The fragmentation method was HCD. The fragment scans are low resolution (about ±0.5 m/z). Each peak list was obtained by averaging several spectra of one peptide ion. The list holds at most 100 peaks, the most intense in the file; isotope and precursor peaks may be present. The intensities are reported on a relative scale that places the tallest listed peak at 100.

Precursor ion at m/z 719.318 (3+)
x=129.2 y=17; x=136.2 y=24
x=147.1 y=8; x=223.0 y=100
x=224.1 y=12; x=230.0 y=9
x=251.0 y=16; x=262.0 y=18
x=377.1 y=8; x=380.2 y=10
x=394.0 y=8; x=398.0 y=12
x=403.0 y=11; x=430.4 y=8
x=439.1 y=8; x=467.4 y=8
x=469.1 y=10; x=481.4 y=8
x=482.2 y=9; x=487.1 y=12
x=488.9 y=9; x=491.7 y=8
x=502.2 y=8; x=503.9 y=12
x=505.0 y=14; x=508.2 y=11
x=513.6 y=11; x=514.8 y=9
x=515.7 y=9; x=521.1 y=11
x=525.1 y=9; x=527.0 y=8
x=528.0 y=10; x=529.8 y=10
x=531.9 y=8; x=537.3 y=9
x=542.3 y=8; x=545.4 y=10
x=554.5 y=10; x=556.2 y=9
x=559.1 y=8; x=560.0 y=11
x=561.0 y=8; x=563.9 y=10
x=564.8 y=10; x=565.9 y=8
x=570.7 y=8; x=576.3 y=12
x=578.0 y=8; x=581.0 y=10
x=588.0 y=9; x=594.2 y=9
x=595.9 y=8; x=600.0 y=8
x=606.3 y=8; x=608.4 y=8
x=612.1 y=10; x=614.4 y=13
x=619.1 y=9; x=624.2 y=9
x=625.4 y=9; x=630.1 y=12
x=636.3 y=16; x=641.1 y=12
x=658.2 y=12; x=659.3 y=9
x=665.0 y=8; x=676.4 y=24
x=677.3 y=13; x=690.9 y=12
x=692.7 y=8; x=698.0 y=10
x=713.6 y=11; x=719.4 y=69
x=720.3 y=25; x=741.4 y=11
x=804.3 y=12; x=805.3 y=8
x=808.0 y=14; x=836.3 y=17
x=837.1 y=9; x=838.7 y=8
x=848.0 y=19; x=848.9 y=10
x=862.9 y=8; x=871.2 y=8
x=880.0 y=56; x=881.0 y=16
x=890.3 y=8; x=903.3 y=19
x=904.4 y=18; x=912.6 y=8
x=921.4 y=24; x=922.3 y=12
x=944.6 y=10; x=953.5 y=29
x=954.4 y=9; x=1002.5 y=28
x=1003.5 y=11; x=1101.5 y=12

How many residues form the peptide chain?
Length: 19 residues.

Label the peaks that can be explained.
147.1 is y1 +K, 262.0 is y2 +D, 377.1 is y3 +D, 505.0 is y4 +K, 619.1 is y5 +N, 676.4 is y6 +G, 903.3 is y8 +VQ, 1002.5 is y9 +V, 502.2 is y9²⁺, 1101.5 is y10 +V, 808.0 is y14²⁺, 836.3 is y15²⁺ +G, 880.0 is y16²⁺ +S, 953.5 is y17²⁺ +M[Oxidation], 251.0 is b2 +SY, 398.0 is b3 +M[Oxidation], 528.0 is b9²⁺, 223.0 is a2, 804.3 is y7 or b7, 136.2 is Imm-Y, 677.3 is y6 isotope, 1003.5 is y9 isotope

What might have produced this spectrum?
SYM[Oxidation]SGM[Oxidation]DNHVVVQGNKDDK
Est. probability: 0.99
Other possibilities: none in contention

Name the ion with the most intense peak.
m/z 223.0 represents a2, namely the first 2 residues (SY), charge 1+, minus CO.